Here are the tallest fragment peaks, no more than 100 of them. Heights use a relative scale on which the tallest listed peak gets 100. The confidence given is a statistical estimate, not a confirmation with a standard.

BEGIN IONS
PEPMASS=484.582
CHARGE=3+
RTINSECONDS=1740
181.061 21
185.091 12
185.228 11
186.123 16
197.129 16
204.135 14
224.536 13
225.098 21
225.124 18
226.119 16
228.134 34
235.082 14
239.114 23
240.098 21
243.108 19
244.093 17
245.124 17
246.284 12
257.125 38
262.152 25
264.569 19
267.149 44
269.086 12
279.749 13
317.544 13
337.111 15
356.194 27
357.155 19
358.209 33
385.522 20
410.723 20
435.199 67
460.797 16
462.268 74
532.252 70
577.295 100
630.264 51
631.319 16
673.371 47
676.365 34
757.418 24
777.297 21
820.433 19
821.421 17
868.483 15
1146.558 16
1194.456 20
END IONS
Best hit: RYDPVTGQM[+15.9949]LQK, probability 90%
Modified residues: oxidation on M9
Elemental formula: C62H102N18O20S
Monoisotopic mass: 1450.7238 Da
Backbone bonds with an ion: 3 of 11
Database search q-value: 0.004
Source protein: UvrABC system protein A (uvrA1, Q8KBU3)
Residues: 120-131
Organism: Chlorobaculum tepidum
Measured neutral mass: 1450.724 Da
Peaks accounted for: b4 532.252 | b3 435.199 | y7-64 757.418 | y7 821.421 | b5 631.319
Probable co-eluting peptide: FSHGGSGM[+15.9949]VDSISR, 3+, precursor 484.89. Ions: y2 262.152 | y4 462.268 | y5 577.295 | b7 630.264 | y6 676.365 | b8 777.297

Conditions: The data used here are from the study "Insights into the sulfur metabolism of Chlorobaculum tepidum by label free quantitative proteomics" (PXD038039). The sample originates from Chlorobaculum tepidum TLS. Conditions of this sample: material: extracellular sulfur globules; time: 20 hours post incubation. The enzyme used for digestion was trypsin. Dissociation method: HCD.